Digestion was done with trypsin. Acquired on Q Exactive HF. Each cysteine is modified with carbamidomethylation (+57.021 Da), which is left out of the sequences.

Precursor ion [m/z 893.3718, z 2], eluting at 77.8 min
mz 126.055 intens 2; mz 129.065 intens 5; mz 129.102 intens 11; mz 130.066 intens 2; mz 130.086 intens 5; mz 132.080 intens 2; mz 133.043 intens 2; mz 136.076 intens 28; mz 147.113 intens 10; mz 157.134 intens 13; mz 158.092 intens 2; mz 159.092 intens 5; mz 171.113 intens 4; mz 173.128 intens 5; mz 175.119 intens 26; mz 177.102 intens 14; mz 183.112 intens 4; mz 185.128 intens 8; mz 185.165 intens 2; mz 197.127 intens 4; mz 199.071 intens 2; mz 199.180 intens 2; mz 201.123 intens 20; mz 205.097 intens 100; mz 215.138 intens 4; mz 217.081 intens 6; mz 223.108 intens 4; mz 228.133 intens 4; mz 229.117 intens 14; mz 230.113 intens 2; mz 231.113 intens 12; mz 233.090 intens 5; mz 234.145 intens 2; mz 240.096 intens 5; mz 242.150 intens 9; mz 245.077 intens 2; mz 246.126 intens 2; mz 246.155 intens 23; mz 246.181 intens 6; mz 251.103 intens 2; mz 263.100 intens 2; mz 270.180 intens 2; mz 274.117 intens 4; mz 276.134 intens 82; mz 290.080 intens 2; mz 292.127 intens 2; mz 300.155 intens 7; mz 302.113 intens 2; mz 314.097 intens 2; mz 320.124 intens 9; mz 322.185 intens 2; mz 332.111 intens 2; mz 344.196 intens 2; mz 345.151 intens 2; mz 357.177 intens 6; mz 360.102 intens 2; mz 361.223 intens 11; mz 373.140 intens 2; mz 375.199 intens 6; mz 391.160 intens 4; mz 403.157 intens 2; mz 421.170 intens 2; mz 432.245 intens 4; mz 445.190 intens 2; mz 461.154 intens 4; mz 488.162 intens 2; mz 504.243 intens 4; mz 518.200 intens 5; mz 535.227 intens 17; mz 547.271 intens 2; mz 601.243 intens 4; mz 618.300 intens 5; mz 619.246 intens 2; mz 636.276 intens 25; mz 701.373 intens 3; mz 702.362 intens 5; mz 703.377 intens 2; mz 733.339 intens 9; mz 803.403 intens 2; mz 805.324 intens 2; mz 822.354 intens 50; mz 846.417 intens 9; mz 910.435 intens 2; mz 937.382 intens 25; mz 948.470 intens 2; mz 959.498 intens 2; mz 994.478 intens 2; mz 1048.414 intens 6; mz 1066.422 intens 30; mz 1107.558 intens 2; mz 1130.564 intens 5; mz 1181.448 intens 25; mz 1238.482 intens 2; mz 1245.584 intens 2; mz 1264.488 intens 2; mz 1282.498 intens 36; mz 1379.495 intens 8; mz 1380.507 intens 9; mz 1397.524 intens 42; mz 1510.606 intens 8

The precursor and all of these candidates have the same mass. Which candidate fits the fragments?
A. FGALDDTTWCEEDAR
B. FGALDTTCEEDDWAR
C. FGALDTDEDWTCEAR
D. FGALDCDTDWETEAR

C
A count of matched b and y ions gives 9 for A, 10 for B, 15 for C and 10 for D.

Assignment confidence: 0.99
Matched peaks:
205.097: b2
276.134: b3
822.354: y6
1397.524: y11
1282.498: y10
1066.422: y8
175.119: y1
937.382: y7
1181.448: y9
636.276: y5
246.155: y2
201.123: internal LD-CO
535.227: y4
229.117: internal LD
177.102: a2
157.134: internal AL-CO
242.150: internal GAL
1380.507: y11-NH3
1510.606: y12
185.128: internal AL
300.155: internal ALD
375.199: y3
217.081: internal DT
357.177: internal GALD
1048.414: y8-H2O
159.092: Imm-W
129.065: internal GA
518.200: y4-NH3
504.243: b5
274.117: internal DW-CO
403.157: internal DWT
805.324: y6-NH3
1264.488: y10-H2O
199.071: internal DT-H2O
158.092: y1-NH3
302.113: internal DW
290.080: internal CE
245.077: internal DE
619.246: y5-NH3
133.043: Imm-C(cam)
360.102: internal DED
445.190: internal LDTD